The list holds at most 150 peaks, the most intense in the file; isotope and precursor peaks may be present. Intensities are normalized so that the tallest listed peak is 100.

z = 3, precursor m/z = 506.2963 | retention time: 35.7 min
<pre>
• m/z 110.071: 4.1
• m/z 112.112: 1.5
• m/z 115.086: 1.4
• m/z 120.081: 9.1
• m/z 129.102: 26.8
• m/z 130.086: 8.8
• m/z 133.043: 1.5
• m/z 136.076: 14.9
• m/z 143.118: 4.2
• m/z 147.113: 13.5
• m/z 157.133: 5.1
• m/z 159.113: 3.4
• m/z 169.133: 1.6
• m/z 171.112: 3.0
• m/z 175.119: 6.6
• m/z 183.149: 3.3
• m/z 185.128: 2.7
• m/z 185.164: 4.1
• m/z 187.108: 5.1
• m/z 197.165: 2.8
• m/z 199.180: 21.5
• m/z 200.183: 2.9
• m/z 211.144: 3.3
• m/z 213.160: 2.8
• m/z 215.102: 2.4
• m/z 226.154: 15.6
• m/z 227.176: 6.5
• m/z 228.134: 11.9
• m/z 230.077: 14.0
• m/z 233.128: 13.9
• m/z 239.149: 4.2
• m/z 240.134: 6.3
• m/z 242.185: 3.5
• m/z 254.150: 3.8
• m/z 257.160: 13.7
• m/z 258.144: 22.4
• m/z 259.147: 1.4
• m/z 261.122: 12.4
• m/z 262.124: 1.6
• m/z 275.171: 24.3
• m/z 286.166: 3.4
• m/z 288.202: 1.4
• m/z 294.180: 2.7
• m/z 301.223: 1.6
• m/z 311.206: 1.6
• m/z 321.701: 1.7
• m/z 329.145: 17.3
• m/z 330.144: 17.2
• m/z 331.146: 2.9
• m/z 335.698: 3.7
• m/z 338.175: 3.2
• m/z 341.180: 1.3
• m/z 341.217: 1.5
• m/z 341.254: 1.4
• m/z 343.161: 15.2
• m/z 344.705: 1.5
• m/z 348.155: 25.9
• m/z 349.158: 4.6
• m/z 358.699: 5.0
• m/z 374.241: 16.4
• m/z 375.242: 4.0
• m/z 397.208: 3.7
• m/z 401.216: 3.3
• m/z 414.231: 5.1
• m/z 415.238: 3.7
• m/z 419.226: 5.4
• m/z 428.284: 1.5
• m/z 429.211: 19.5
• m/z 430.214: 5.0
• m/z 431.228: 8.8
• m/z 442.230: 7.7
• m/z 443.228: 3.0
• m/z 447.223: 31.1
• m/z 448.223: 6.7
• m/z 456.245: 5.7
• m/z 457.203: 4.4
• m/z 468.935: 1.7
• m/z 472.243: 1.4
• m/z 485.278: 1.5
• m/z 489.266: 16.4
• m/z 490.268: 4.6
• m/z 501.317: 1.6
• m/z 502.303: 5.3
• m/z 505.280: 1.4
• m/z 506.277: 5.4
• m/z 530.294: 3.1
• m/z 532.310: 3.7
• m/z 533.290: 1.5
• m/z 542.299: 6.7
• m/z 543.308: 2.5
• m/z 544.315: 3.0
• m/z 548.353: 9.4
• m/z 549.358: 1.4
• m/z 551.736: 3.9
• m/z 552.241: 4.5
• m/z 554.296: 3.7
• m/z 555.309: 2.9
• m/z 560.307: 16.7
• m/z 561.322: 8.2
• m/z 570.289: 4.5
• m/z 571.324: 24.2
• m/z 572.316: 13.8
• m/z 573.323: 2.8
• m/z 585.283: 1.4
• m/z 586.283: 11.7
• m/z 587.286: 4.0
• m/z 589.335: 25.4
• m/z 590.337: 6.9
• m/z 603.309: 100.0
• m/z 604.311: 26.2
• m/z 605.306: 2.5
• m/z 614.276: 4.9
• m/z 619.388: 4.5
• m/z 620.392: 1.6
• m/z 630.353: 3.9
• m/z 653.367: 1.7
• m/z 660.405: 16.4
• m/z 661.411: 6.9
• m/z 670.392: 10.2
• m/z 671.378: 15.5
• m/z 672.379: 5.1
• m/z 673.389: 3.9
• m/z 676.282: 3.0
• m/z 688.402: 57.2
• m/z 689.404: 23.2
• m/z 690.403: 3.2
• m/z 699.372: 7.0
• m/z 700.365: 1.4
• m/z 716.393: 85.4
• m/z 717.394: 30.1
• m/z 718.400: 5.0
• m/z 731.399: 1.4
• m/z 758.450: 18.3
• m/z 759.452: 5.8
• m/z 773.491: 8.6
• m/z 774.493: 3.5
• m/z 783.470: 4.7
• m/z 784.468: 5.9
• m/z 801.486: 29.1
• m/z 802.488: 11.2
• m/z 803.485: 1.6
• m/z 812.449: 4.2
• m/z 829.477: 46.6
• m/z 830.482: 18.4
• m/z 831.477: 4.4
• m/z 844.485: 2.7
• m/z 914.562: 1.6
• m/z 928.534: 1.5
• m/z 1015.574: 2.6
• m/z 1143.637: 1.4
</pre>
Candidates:
1) KLPYSVLINDVQK (0.99)
Mods: none
Explained intensity: 78%
Backbone bonds with an ion: 10 of 12
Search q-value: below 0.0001
Source protein: Peptidase M14 domain-containing protein (NEZAVI_LOCUS11112, A0A9P0MRF5)
Position in protein: 77-89
Residues whose order the peaks leave open: K1-L2, P3-Y4
Fragment assignments: 603.309 [y_5] | 716.393 [y_6] | 688.402 [b_6] | 829.477 [y_7] | 447.223 [internal PYSV] | 717.394 [y_6 13C] | 801.486 [b_7] | 129.102 [y_1-H2O] | 604.311 [y_5 13C] | 348.155 [internal PYS] | 589.335 [b_5] | 275.171 [y_2] | 571.324 [b_5-H2O] | 689.404 [b_6 13C] | 258.144 [y_2-NH3] | 199.180 [internal LI-CO] | 830.482 [y_7 13C] | 329.145 [internal NDV] | 330.144 [internal PYS-H2O] | 560.307 [internal PYSVL] | 374.241 [y_3] | 489.266 [y_4] | 660.405 [a_6] | 671.378 [b_6-NH3] | 343.161 [internal IND] | 136.076 [immonium Y] | 230.077 [internal ND] | 233.128 [internal PY-CO] | 257.160 [y_2-H2O] | 147.113 [y_1] | 261.122 [internal PY] | 228.134 [internal IN] | 586.283 [y_5-NH3] | 802.488 [b_7 13C] | 670.392 [b_6-H2O] | 130.086 [y_1-NH3] | 773.491 [a_7] | 442.230 [internal INDV] | 699.372 [y_6-NH3] | 661.411 [a_6 13C] | 590.337 [b_5 13C] | 448.223 [internal PYSV 13C] | 227.176 [internal LI] | 456.245 [internal LIND] | 502.303 [b_4] | 187.108 [internal SV] | 672.379 [b_6-NH3 13C] | 718.400 [y_6 13C2] | 358.699 [y_6 2+] | 783.470 [b_7-H2O] | 349.158 [internal PYS 13C] | 490.268 [y_4 13C] | 457.203 [internal NDVQ] | 812.449 [y_7-NH3] | 185.164 [internal VL-CO] | 375.242 [y_3 13C] | 587.286 [y_5-NH3 13C] | 673.389 [internal PYSVLI] | 335.698 [b_6-H2O 2+] | 242.185 [b_2] | 774.493 [a_7 13C] | 159.113 [internal SV-CO] | 286.166 [b_5-H2O 2+] | 183.149 [internal LP-CO] | 211.144 [internal LP] | 690.403 [b_6 13C2] | 331.146 [internal PYS-H2O 13C] | 200.183 [internal LI-CO 13C] | 213.160 [internal VL] | 1015.574 [y_9] | 215.102 [internal DV] | 914.562 [b_8] | 803.485 [b_7 13C2] | 262.124 [internal PY 13C] | 485.278 [b_4-NH3] | 341.217 [internal LIN] | 344.705 [b_6 2+] | 472.243 [y_4-NH3] | 1143.637 [b_10] | 259.147 [y_2-NH3 13C]

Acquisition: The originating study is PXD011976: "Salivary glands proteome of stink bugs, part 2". The sample is from Nezara viridula. Salivary gland proteomes of two phytophagous stink bugs, the invasive brown marmorated stink bug and the native southern green stink bug, were characterised by LC-MS/MS to compare salivary protein functions relevant to plant-insect interactions. This part of the dataset holds the southern green stink bug sample. Recorded for this sample: material: salivary glands; sex and stage: mature female; extract: soluble protein extract, trypsin digest. For digestion, trypsin was used. Run on Q Exactive Plus.